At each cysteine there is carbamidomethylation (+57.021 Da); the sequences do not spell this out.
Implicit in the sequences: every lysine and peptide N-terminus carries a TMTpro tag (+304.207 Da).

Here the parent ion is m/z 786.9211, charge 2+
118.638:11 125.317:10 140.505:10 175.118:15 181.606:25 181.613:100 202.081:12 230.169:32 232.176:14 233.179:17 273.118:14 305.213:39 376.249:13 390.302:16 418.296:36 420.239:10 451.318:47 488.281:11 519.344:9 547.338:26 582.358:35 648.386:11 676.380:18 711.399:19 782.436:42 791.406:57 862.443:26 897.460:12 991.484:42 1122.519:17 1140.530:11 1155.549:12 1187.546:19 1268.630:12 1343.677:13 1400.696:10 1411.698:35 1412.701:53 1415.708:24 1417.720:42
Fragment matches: 305.213: intact tag, 390.302: a1, 418.296: b1, 451.318: y1, 519.344: a2, 547.338: b2, 582.358: y2, 648.386: a3, 676.380: b3, 711.399: y3, 782.436: y4, 791.406: b4, 862.443: b5, 897.460: y5, 991.484: b6, 1122.519: b7, 1155.549: y7
Putative peptide: LEEDAEMK
Confidence in the match: firm, 99%
PTMs: only the fixed ones; Formula: C55[13C]14H115N11[15N]4O23S; Calculated monoisotopic mass: 1571.8362 Da; Mass error: -5.4 ppm; Backbone bonds with an ion: 7 of 7; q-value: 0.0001; From protein: Lupus La protein (SSB, P05455); Protein's organism: Homo sapiens; Stretches of unproven order: none

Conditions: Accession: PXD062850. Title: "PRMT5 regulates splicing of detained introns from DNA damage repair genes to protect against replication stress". The sample originates from Homo sapiens. Sample conditions: material: Merkel cell carcinoma cells. Proteins were digested with trypsin. Peptides were fragmented with HCD and the spectra were recorded on Orbitrap Eclipse.